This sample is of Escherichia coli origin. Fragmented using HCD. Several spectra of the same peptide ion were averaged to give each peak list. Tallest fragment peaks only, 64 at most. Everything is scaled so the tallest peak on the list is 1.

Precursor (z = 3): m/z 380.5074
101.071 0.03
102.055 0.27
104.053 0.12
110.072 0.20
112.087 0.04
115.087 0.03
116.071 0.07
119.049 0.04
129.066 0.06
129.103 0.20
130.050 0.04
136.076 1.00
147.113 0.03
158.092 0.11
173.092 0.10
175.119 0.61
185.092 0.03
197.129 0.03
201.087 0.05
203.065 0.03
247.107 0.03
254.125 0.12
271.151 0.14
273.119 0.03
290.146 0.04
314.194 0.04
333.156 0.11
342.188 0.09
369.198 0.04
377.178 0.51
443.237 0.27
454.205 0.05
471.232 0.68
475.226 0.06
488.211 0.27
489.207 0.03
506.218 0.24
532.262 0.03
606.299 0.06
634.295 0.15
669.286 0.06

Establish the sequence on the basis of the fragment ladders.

A precursor at m/z 380.5074 with charge 3+ means a neutral mass of 1138.500 Da.

Reading from the C-terminal end, the y series starts at water plus a proton (19.018):
y1 175.119: +156.101 = R
y2 290.146: +115.027 = D
y3 377.178: +87.032 = S
y4 506.218: +129.040 = E
y5 669.286: +163.068 = Y
Whole peptide (MH+) minus the last y ion: 470.22 = residues left unassigned

b series | from N-terminus | start H+ (1.007):
b2 271.151: +270.144 = a gap that may be N + R (this step gives no order)
b3 342.188: +71.037 = A
b4 471.232: +129.044 = E
b5 634.295: +163.063 = Y

So far the sequence reads {270.144}AEYESDR, with masses in place of the unread parts.

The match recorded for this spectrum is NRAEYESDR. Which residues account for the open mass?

The gap of 270.144 is NR, calculated 270.144.
The peptide's calculated mass is 1138.500 Da.

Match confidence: 0.99
Peak annotations:
| m/z | ion |
|---|---|
| 175.119 | y1 |
| 290.146 | y2 |
| 377.178 | y3 |
| 506.218 | y4 |
| 669.286 | y5 |
| 271.151 | b2 |
| 342.188 | b3 |
| 471.232 | b4 |
| 634.295 | b5 |
| 158.092 | y1-NH3 |
| 273.119 | y2-NH3 |
| 488.211 | y4-H2O |
| 254.125 | b2-NH3 |
| 454.205 | b4-NH3 |
| 314.194 | a3 |
| 443.237 | a4 |
| 606.299 | a5 |
| 173.092 | int AE-CO |
| 201.087 | int AE |
| 203.065 | int SD |
| 102.055 | imm(E) |
| 112.087 | imm(R-NH3) |
| 489.207 | y4-H2O M+1 |